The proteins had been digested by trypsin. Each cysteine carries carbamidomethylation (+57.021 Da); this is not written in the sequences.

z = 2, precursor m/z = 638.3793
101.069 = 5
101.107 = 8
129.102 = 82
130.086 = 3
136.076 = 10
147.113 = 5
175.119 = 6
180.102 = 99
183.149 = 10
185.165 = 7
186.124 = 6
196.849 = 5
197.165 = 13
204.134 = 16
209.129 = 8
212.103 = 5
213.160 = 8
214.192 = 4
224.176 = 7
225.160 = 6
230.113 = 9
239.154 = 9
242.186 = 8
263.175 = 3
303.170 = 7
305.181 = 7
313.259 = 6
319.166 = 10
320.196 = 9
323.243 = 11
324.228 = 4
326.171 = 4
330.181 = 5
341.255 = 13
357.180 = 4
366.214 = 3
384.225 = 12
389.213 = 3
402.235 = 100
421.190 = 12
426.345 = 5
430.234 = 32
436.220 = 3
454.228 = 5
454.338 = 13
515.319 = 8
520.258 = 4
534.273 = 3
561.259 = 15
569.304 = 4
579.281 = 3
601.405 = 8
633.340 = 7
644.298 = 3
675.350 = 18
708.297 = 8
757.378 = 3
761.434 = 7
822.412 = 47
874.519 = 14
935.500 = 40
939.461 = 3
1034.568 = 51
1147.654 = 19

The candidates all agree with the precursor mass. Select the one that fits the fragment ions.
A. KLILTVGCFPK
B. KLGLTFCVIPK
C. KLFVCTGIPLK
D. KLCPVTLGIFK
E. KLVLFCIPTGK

E, i.e. KLVLFCIPTGK.

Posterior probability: 99%
Fragment annotation: a1 = 101.107, y1-H2O = 129.102, y1-NH3 = 130.086, y1 = 147.113, internal LV-CO = 185.165, y2-H2O = 186.124, y2 = 204.134, internal LV = 213.160, a2 = 214.192, b2-H2O = 224.176, b2-NH3 = 225.160, b2 = 242.186, y3 = 305.181, a3 = 313.259, b3-H2O = 323.243, b3-NH3 = 324.228, b3 = 341.255, y4-H2O = 384.225, y4 = 402.235, internal LFC = 421.190, a4 = 426.345, b4 = 454.338, y5 = 515.319, internal VLFC = 520.258, internal LFCI = 534.273, b5 = 601.405, y6 = 675.350, b6 = 761.434, y7 = 822.412, b7 = 874.519, y8 = 935.500, y9 = 1034.568, y10 = 1147.654